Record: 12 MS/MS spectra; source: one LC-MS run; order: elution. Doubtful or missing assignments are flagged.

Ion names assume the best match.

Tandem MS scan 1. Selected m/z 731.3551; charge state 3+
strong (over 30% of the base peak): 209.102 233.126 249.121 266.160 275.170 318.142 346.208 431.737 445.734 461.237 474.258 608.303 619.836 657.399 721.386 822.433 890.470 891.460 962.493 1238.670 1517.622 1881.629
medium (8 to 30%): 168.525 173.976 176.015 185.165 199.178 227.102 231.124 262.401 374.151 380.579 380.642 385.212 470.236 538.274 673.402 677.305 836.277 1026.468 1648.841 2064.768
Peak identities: int. HA (209.102) | y5++ (231.124) | b2 (266.160) | y3 (275.170) | int. PYG (318.142) | y4 (346.208) | b3-H2O (385.212) | b8++ (445.734) | y5 (461.237) | b4 (474.258) | y6 (608.303) | b12-NH3++ (677.305) | y7 (721.386) | y8 (822.433) | b8 (890.470) | y10-CH4SO (962.493)
Best hit: KHHAPYGVFEGM[Oxidation]TIFDAGAK
Estimated probability: 90%
PTMs: oxidation on M12
Elemental formula: C100H146N26O28S
Precursor error: -3.9 ppm
Bond coverage: 9 of 19

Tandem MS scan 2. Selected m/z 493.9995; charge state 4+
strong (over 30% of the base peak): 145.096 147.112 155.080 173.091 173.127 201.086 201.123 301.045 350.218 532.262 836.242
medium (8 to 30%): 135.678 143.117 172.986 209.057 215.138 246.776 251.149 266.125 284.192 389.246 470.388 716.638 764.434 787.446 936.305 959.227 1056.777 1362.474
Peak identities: nothing assigned
Best hit: not identified

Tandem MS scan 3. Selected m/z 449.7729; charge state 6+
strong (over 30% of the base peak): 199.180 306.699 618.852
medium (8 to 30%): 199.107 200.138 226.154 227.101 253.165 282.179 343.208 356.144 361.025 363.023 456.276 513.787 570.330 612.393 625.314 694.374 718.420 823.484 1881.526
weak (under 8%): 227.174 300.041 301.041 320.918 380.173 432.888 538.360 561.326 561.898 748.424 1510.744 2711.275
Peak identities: int. PE-CO (199.107) | a2 (199.180) | int. AK (200.138) | int. PK (226.154) | int. PE (227.101) | b2 (227.174) | int. PIA (282.179) | y5++ (306.699) | y3 (343.208) | int. PEE (356.144) | y8++ (456.276) | y9++ (513.787) | y10-H2O++ (561.326) | y10++ (570.330) | y5 (612.393) | y11++ (618.852) | int. PIDLAD (625.314) | int. PKPEEL (694.374) | y13++ (718.420) | y15++ (823.484)
Best hit: IIPKPEELKPIAKPIDLADLRPAR
Estimated probability: 90%
PTMs: none
Elemental formula: C124H213N33O33
Precursor error: -2.5 ppm
Bond coverage: 9 of 23
Protein's organism: Nitrospira moscoviensis

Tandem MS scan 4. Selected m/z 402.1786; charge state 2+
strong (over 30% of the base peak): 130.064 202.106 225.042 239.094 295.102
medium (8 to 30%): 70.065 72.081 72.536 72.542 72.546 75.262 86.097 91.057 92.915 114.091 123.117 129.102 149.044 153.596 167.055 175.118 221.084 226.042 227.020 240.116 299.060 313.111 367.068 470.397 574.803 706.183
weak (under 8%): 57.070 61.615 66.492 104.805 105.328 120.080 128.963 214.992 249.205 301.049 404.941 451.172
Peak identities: nothing assigned
Best hit: unknown

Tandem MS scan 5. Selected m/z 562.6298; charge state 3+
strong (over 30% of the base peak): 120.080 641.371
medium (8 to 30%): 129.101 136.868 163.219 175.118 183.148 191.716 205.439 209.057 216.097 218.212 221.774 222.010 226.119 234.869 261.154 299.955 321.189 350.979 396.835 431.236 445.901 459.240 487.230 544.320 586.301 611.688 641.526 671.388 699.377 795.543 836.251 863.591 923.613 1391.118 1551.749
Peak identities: imm. F (120.080) | y1 (175.118) | int. SQ (216.097) | int. QP (226.119) | y5++ (321.189) | y3 (431.236) | int. PGANF (487.230) | y4 (544.320) | b6 (586.301) | y5 (641.371) | a7 (671.388) | b7 (699.377)
Best hit: VPGANFLMSQPIQQR
Estimated probability: 90%
PTMs: none
Elemental formula: C74H120N22O21S
Precursor error: -2.6 ppm
Bond coverage: 6 of 14
Protein's organism: Nitrospira moscoviensis

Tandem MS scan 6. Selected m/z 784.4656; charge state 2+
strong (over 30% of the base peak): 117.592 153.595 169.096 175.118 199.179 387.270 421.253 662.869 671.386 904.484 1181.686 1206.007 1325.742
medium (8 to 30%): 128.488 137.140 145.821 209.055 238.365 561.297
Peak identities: int. PA (169.096) | y1 (175.118) | a2 (199.179) | y3 (387.270) | y12-NH3++ (662.869) | y12++ (671.386) | y8 (904.484) | b11 (1181.686)
Best hit: LLPALRPAYADVLR
Estimated probability: 90%
PTMs: none
Elemental formula: C73H122N20O18
Precursor error: -5.1 ppm
Bond coverage: 4 of 13
Protein's organism: Nitrospira moscoviensis

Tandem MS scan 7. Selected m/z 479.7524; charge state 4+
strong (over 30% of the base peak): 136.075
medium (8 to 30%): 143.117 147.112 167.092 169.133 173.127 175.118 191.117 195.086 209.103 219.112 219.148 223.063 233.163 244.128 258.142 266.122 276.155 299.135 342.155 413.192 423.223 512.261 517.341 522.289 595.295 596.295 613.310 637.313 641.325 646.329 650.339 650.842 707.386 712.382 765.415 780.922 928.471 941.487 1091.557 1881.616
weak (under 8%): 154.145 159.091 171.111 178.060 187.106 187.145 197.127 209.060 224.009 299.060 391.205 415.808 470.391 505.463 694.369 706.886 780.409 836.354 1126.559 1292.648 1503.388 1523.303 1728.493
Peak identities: imm. Y (136.075) | y1 (147.112) | a2 (233.163) | y2-H2O (258.142) | int. GHA (266.122) | y2 (276.155) | int. FGH (342.155) | int. FGHA (413.192) | y3 (423.223) | y4 (522.289) | y5 (637.313) | y10++ (646.329) | y6 (765.415) | y7 (928.471) | y8 (1091.557)
Best hit: IFGHAVTVYYKDVFEK
Estimated probability: 99%
PTMs: none
Elemental formula: C93H134N20O24
Precursor error: -3.9 ppm
Bond coverage: 9 of 15
Protein's organism: Nitrospira moscoviensis

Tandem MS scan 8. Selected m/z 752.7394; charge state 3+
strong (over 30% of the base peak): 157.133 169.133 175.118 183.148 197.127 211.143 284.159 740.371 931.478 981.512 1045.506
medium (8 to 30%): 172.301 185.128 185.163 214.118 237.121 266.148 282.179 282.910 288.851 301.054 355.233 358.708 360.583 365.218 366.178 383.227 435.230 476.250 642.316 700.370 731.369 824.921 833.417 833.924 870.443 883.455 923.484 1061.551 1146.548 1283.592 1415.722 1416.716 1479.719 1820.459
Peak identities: a2 (157.133) | y1 (175.118) | b2 (185.128) | int. PVS-H2O (266.148) | b3 (282.179) | int. PVS (284.159) | int. PVSV (383.227) | int. PVHT (435.230) | y11++ (642.316) | y13-H2O++ (731.369) | y13++ (740.371) | y15++ (833.417) | y15++ isotope (833.924) | y17++ (931.478) | y9-CH4SO (981.512) | y9 (1045.506) | y10 (1146.548) | y13-CH4SO (1415.722) | y13-CH4SO isotope (1416.716) | y13 (1479.719)
Best hit: AIPLPVSVPVHTPLM[Oxidation]QQAADR
Estimated probability: 90%
PTMs: oxidation on M15
Elemental formula: C100H166N28O29S
Precursor error: -5.9 ppm
Bond coverage: 9 of 20
Protein's organism: Nitrospira moscoviensis

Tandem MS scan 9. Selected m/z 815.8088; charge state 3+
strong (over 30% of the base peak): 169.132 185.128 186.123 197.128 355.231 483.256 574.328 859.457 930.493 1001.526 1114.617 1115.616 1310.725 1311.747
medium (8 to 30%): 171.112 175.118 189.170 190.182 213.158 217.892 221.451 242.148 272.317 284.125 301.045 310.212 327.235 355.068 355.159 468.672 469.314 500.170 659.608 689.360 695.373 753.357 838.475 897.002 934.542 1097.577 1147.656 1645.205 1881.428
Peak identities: int. PV-CO (169.132) | int. IG (171.112) | y1 (175.118) | b2 (185.128) | int. GK (186.123) | int. PV (197.128) | int. VL (213.158) | int. AGI (242.148) | int. PGE (284.125) | int. PVL (310.212) | a4 (327.235) | int. PGEA (355.159) | b4 (355.231) | int. PGEAK (483.256) | y6 (574.328) | y7 (689.360) | y9 (859.457) | y19++ (897.002) | y10 (930.493) | y11 (1001.526) | y12-NH3 (1097.577) | y12 (1114.617) | y12 isotope (1115.616) | y14 (1310.725)
Best hit: ALIGLGKPGEAKPVLAAGIDAALSGR
Estimated probability: 90%
PTMs: none
Elemental formula: C109H189N31O32
Precursor error: -2.8 ppm
Bond coverage: 11 of 25
Protein's organism: Nitrospira moscoviensis

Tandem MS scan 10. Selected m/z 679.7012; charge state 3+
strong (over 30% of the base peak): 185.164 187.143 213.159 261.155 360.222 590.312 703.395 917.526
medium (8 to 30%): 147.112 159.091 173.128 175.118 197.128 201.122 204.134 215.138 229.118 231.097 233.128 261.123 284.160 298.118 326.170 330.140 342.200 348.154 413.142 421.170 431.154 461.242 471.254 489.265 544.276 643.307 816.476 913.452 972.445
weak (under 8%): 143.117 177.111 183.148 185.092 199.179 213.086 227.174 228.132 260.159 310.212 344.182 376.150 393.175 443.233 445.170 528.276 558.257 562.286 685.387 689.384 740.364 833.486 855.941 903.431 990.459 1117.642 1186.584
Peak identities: nothing assigned
Best hit: unknown

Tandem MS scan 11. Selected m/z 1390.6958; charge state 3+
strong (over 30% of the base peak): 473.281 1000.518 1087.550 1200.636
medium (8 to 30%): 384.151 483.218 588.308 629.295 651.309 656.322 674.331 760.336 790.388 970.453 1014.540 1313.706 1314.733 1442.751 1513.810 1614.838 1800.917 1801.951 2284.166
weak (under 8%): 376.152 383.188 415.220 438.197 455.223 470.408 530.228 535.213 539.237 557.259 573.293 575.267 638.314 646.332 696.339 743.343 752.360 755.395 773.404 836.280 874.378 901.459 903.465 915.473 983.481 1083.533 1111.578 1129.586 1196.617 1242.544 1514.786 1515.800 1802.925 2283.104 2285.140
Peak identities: int. PGVE (383.188) | int. PGDN (384.151) | y4 (473.281) | int. PGDNV (483.218) | b6-H2O (557.259) | b6 (575.267) | y5 (588.308) | a7 (646.332) | b7-H2O (656.322) | b7 (674.331) | b8-H2O (755.395) | b8 (773.404) | y7 (790.388) | b9 (901.459) | y8 (903.465) | y9-NH3 (983.481) | y9 (1000.518) | b10 (1014.540) | y10 (1087.550) | y11 (1200.636) | y12 (1313.706) | y13 (1442.751) | y14 (1513.810) | y15 (1614.838) | y17 (1800.917)
Best hit: TTDVTGVVQLNPGVEMVM[Oxidation]PGDNVSVTAELISPIAMDQGLR
Estimated probability: 50%
Close rivals: TTDVTGVVQLNPGVEM[Oxidation]VMPGDNVSVTAELISPIAMDQGLR (40%)
The fragments leave the site open.
Protein's organism: Nitrospira moscoviensis

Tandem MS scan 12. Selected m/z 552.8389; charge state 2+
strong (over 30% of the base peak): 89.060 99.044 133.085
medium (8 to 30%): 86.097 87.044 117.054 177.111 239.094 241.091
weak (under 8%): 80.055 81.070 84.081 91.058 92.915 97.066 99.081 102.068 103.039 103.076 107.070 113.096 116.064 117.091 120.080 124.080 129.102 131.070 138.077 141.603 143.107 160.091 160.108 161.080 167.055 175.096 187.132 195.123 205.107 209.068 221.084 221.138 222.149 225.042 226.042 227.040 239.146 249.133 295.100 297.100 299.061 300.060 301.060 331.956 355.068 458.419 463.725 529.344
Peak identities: nothing assigned
Best hit: unassigned

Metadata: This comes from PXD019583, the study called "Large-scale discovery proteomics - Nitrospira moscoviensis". The sample derives from Nitrospira moscoviensis. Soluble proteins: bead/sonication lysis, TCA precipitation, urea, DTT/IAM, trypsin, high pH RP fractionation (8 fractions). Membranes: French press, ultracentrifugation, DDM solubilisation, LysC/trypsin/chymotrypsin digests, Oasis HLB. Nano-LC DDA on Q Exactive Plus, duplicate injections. The peptides come from proteins digested with trypsin.